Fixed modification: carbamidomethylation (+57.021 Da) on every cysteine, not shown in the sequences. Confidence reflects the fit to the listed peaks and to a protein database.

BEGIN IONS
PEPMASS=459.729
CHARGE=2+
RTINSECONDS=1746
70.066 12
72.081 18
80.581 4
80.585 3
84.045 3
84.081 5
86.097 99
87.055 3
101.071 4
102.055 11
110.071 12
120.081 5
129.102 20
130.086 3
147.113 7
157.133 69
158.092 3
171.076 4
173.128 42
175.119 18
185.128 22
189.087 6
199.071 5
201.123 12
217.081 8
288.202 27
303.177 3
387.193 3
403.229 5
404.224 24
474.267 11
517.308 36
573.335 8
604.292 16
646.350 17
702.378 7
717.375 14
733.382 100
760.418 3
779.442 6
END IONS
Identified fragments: 72.081 -> imm V; 84.045 -> imm E-H2O; 86.097 -> imm L/I; 102.055 -> a1; 158.092 -> y1-NH3; 175.119 -> y1; 189.087 -> a2; 199.071 -> b2-H2O; 217.081 -> b2; 288.202 -> y2; 403.229 -> y3; 474.267 -> y4; 573.335 -> y5; 702.378 -> y6
Top candidate: ESEVADLR (99%)
PTMs: none
Chemical formula: C37H63N11O16
Share of listed intensity explained: 34%
Backbone bonds with an ion: 6 of 7
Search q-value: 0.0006
Neutral mass: 917.443 Da

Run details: Sample from Schistosoma mansoni. Experimental condition: material: esophageal fragment of adult worm; time: adult, 45 days after mouse infection. Digestion protease: trypsin. Instrument: Q Exactive HF.